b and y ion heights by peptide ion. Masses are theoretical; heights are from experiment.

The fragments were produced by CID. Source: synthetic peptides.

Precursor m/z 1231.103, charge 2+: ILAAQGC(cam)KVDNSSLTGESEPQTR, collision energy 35
497.308 (2) (b5);
501.278 (80) (y4);
585.800 (4) (b11++);
630.321 (10) (y5);
672.832 (2) (b13++);
714.360 (4) (b7);
717.353 (47) (y6);
760.845 (2) (y14++);
779.898 (1) (b15++);
842.455 (5) (b8);
846.395 (8) (y7);
903.417 (49) (y8);
916.446 (2) (b18++);
941.524 (35) (b9);
954.442 (6) (y17++);
982.953 (10) (y18++);
1004.464 (68) (y9);
1029.494 (6) (b20++);
1046.982 (4) (y19++);
1056.551 (85) (b10);
1082.500 (20) (y20++);
1093.523 (3) (b21++);
1117.548 (40) (y10);
1144.047 (3) (b22++);
1170.594 (18) (b11);
1174.561 (11) (y22++);
1204.580 (48) (y11);
1257.626 (5) (b12);
1291.612 (27) (y12);
1344.658 (4) (b13);
1405.655 (100) (y13);
1457.742 (13) (b14);
1520.682 (78) (y14);
1558.789 (7) (b15);
1619.751 (35) (y15);
1744.853 (23) (b17);
1747.846 (13) (y16);
1831.885 (4) (b18);
1907.876 (5) (y17);
1960.928 (27) (b19);
1964.898 (19) (y18)

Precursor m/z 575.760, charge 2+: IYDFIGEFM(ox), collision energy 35
166.053 (5) (y1);
277.155 (8) (b2);
313.122 (37) (y2);
392.182 (8) (b3);
442.164 (6) (y3);
499.186 (100) (y4);
539.250 (27) (b4);
612.270 (20) (y5);
652.334 (95) (b5);
709.356 (5) (b6);
759.338 (6) (y6);
838.398 (44) (b7);
874.365 (7) (y7);
985.467 (13) (b8)

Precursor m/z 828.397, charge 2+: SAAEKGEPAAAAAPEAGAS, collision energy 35
305.146 (2) (y4);
421.206 (1) (b9++);
487.251 (3) (b5);
531.241 (73) (y6);
602.278 (47) (y7);
611.807 (4) (b14++);
673.315 (58) (y8);
676.328 (5) (b15++);
713.844 (14) (y16++);
740.357 (22) (b17++);
744.352 (20) (y9);
749.363 (4) (y17++);
770.368 (3) (b8);
775.876 (100) (b18++);
784.881 (8) (y18++);
815.389 (8) (y10);
841.405 (9) (b9);
886.427 (5) (y11);
912.442 (26) (b10);
983.479 (67) (y12);
1054.516 (55) (b12);
1112.522 (1) (y13);
1125.553 (93) (b13);
1169.543 (6) (y14);
1222.606 (1) (b14);
1351.649 (1) (b15)

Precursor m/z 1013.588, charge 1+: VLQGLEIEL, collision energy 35
374.229 (2) (y3);
503.271 (2) (y4);
511.324 (11) (b5);
640.366 (32) (b6);
673.377 (5) (y6);
753.451 (69) (b7);
801.435 (15) (y7);
882.493 (100) (b8)

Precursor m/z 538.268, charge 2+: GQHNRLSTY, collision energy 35
182.081 (9) (y1);
186.087 (5) (b2);
283.129 (18) (y2);
320.177 (2) (y5++);
323.146 (4) (b3);
353.691 (5) (b6++);
370.161 (2) (y3);
397.207 (14) (b7++);
437.189 (7) (b4);
445.728 (100) (y7++);
447.731 (45) (b8++);
509.757 (9) (y8++);
593.290 (5) (b5);
639.346 (9) (y5);
706.374 (7) (b6);
753.389 (9) (y6);
793.406 (9) (b7);
890.448 (11) (y7);
894.454 (4) (b8)

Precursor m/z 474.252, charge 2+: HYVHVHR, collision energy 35
175.119 (13) (y1);
274.656 (8) (y4++);
301.130 (64) (b2);
312.178 (9) (y2);
324.190 (1) (y5++);
387.196 (1) (b6++);
400.198 (15) (b3);
405.722 (30) (y6++);
411.246 (9) (y3);
537.257 (5) (b4);
548.305 (42) (y4);
636.325 (9) (b5);
647.374 (100) (y5);
773.384 (16) (b6);
810.437 (27) (y6)

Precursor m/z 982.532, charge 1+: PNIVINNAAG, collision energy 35
325.187 (17) (b3);
424.255 (26) (b4);
446.199 (3) (y5);
537.340 (38) (b5);
559.283 (23) (y6);
651.382 (32) (b6);
658.352 (15) (y7);
765.425 (35) (b7);
771.436 (6) (y8);
836.462 (91) (b8);
885.479 (5) (y9);
907.500 (100) (b9)

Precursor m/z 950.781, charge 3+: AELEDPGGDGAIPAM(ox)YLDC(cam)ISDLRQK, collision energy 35
314.171 (1) (b3);
443.214 (2) (b4);
544.357 (2) (y4);
558.241 (8) (b5);
567.782 (2) (y9++);
712.315 (2) (b7);
746.416 (2) (y6);
769.336 (2) (b8);
863.419 (26) (y14++);
884.363 (18) (b9);
919.961 (9) (y15++);
941.385 (2) (b10);
983.990 (16) (y17++);
1012.422 (2) (b11);
1019.530 (2) (y8);
1041.503 (6) (y18++);
1070.014 (6) (y19++);
1098.525 (7) (y20++);
1125.506 (8) (b12);
1147.051 (100) (y21++);
1204.565 (21) (y22++);
1269.086 (9) (y23++);
1325.628 (3) (y24++)